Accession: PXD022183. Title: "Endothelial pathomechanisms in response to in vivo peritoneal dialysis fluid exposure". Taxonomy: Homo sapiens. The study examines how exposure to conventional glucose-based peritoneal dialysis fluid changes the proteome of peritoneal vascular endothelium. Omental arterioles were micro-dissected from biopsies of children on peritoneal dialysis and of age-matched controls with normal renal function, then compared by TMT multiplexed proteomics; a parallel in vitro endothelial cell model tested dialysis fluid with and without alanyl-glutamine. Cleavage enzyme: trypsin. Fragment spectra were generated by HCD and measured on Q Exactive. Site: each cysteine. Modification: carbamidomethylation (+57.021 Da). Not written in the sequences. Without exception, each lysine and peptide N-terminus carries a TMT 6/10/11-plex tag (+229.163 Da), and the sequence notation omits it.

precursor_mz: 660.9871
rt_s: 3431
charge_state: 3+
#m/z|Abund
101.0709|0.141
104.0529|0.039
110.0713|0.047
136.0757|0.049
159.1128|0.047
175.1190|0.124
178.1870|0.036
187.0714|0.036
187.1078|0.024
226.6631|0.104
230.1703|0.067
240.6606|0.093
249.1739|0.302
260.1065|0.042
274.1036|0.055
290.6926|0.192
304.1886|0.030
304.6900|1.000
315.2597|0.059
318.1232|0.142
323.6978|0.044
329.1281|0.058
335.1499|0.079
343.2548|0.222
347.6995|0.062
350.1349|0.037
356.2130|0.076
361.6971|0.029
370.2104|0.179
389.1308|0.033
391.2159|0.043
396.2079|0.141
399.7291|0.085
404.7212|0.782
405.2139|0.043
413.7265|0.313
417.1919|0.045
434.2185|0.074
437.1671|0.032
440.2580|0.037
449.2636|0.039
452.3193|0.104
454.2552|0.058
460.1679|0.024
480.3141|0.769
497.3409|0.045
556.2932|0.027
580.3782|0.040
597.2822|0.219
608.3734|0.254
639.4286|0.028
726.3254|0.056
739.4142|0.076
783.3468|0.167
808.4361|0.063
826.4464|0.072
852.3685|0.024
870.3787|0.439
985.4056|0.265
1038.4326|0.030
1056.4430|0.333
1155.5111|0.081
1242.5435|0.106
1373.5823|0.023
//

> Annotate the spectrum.
imm. Q 101.0709; imm. M 104.0529; imm. H 110.0713; imm. Y 136.0757; int. SV-CO 159.1128; y1 175.1190; int. AD 187.0714; int. SV 187.1078; tag ion 230.1703; b2 2+ 240.6606; int. QM 260.1065; int. ADS 274.1036; b3 2+ 304.6900; a1 315.2597; y2-NH3 318.1232; y2 335.1499; b1 343.2548; int. GEY 350.1349; b4-NH3 2+ 361.6971; b4 2+ 370.2104; int. DSGE 389.1308; b5-H2O 2+ 404.7212; b5-NH3 2+ 405.2139; b5 2+ 413.7265; y3-NH3 417.1919; y3 434.2185; int. SGEY 437.1671; a2 452.3193; b6-H2O 2+ 454.2552; b2 480.3141; b8 2+ 556.2932; a3 580.3782; y4 597.2822; b3 608.3734; y5 726.3254; b4 739.4142; y6 783.3468; b5-H2O 808.4361; b5 826.4464; y7-H2O 852.3685; y7 870.3787; y8 985.4056; y9-H2O 1038.4326; y9 1056.4430; y10 1155.5111; y11 1242.5435; y12 1373.5823

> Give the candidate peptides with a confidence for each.
- LHQMSVADSGEYVCR [very high, 99%]